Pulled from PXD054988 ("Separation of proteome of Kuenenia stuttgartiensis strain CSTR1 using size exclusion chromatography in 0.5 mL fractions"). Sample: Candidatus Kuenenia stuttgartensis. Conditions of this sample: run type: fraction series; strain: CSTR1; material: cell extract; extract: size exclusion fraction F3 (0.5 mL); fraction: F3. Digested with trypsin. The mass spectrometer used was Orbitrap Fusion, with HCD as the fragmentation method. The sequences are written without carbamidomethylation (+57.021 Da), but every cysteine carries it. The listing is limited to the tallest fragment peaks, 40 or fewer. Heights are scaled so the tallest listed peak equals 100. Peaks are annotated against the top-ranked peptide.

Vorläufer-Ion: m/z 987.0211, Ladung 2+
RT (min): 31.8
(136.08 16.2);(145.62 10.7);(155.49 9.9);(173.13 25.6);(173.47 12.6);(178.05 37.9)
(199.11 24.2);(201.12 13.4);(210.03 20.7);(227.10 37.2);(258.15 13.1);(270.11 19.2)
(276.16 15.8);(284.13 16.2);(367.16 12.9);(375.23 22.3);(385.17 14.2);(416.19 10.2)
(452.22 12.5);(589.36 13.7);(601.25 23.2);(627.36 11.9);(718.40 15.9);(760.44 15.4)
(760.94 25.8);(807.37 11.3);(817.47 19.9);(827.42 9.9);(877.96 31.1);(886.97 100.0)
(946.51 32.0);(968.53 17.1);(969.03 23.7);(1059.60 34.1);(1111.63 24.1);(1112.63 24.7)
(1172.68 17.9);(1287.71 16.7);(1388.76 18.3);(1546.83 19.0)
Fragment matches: [(173.13, "a2"), (199.11, "int(PE-CO)"), (201.12, "b2"), (227.10, "int(PE)"), (258.15, "y2-H2O"), (276.16, "y2"), (284.13, "int(PEG)"), (375.23, "y3"), (385.17, "int(PEGT)"), (589.36, "y5"), (601.25, "int(PEGTTD)"), (718.40, "y6"), (817.47, "y7"), (877.96, "y16-H2O++"), (886.97, "y16++"), (946.51, "y8"), (1059.60, "y9"), (1172.68, "y10"), (1287.71, "y11"), (1388.76, "y12"), (1546.83, "y14")]
Interpretation: SLPEGTTDLLEVETIVEK, very high
PTMs: none
Chemical formula: C86H145N19O33
Theoretical neutral mass: 1972.0252 Da
Explained intensity: 62%
Neutral mass: 1972.028 Da